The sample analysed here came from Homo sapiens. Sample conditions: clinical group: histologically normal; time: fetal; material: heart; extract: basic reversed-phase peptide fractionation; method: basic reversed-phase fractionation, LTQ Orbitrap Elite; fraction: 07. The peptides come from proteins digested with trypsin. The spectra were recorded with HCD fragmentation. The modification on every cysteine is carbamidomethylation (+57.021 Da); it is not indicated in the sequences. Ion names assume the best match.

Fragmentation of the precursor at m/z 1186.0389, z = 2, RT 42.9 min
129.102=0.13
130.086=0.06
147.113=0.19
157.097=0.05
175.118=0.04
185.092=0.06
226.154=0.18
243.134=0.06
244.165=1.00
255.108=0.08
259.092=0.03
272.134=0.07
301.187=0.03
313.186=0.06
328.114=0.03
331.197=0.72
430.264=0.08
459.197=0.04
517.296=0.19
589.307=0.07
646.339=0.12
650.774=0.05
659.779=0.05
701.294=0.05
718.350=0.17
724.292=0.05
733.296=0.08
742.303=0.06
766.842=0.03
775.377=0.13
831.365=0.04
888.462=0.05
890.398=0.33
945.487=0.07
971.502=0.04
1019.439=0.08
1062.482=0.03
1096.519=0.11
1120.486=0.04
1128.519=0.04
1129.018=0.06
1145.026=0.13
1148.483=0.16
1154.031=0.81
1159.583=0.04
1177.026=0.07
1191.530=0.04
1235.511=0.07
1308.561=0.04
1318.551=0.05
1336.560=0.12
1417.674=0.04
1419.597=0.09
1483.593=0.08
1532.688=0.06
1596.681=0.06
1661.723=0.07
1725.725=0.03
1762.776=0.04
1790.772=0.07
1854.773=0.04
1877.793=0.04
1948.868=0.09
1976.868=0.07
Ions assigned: 147.11 -> y1+ +K, 244.17 -> y2+ +P, 331.20 -> y3+ +S, 430.26 -> y4+ +V, 517.30 -> y5+ +S, 646.34 -> y6+ +E, 888.46 -> y8+ +LE, 1128.52 -> y20++, 272.13 -> b2+ +DR, 589.31 -> b5+ +FGL, 718.35 -> b6+ +E, 775.38 -> b7+ +G, 890.40 -> b8+ +D, 1019.44 -> b9+ +E, 1148.48 -> b10+ +E, 1235.51 -> b11+ +S, 1336.56 -> b12+ +T, 1483.59 -> b13+ +M[Oxidation], 742.30 -> b13++, 1596.68 -> b14+ +L, 1725.73 -> b15+ +E, 1854.77 -> b16+ +E, 129.10 -> y1-H2O+, 130.09 -> y1-NH3+, 226.15 -> y2-H2O+, 313.19 -> y3-H2O+, 971.50 -> y9-CH4SO+, 1159.58 -> y11-CH4SO+, 1417.67 -> y13-CH4SO+, 1532.69 -> y14-CH4SO+, 1096.52 -> y20-CH4SO++, 255.11 -> b2-NH3+, 459.20 -> b4-NH3+, 1318.55 -> b12-H2O+, 659.78 -> b12-H2O++, 1419.60 -> b13-CH4SO+, 733.30 -> b13-H2O++, 1661.72 -> b15-CH4SO+, 1790.77 -> b16-CH4SO+, 1877.79 -> b17-CH4SO+, 1976.87 -> b18-CH4SO+, 1120.49 -> a10+, 1308.56 -> a12+, 1154.03 -> p-CH4SO++, 1177.03 -> p-H2O++, 157.10 -> int(SP-CO), 185.09 -> int(SP), 243.13 -> int(LE), 259.09 -> int(EE), 1129.02 -> y20++ isotope
Proposed sequence: DRFGLEGDEESTM[Oxidation]LEESVSPK
Estimated confidence: 99%
Mods: oxidation on M13 | Formula: C98H155N25O41S | Error: +4.2 ppm | Matched intensity: 90% | Bonds covered: 18 of 20 | Protein's organism: Homo sapiens | Order taken from the database: F3-L5